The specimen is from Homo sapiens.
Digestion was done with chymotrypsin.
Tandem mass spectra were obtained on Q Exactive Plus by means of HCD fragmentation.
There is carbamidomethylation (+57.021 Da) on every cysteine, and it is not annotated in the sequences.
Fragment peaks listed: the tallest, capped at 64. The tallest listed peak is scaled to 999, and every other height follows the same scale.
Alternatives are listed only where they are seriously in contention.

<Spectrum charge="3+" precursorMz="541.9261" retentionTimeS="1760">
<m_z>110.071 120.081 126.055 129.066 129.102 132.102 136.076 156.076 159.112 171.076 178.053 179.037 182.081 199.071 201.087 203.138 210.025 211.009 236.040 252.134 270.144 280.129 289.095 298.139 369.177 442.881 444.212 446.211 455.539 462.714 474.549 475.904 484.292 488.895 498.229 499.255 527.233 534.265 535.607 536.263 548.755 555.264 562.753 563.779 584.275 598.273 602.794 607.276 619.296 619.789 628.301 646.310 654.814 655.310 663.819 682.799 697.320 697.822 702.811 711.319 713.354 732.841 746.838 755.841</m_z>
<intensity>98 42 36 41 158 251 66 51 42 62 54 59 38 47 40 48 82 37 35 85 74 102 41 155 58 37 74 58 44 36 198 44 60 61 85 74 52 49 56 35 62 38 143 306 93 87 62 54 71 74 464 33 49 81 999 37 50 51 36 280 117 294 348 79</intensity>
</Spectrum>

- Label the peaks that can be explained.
  132.102	y1 +L
203.138	y2 +A
713.354	y6
499.255	y9²⁺ +RAG
563.779	y10²⁺ +E
628.301	y11²⁺ +E
663.819	y12²⁺ +A
442.881	y12³⁺
475.904	y13³⁺ +V
199.071	b2 +(pyro)-QS
298.139	b3 +V
369.177	b4 +A
534.265	b10²⁺
602.794	b11²⁺ +H
711.319	b13²⁺ +CG
746.838	b14²⁺ +A
555.264	y10-NH3²⁺
619.296	y11-H2O²⁺
619.789	y11-NH3²⁺
654.814	y12-H2O²⁺
655.310	y12-NH3²⁺
280.129	b3-H2O
702.811	b13-NH3²⁺
171.076	a2
270.144	a3
129.066	int AG
201.087	int AE
289.095	int CGA
110.071	imm. H

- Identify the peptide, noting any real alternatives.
  * (pyro)-QSVAEERAGRHCGAL, probability 99%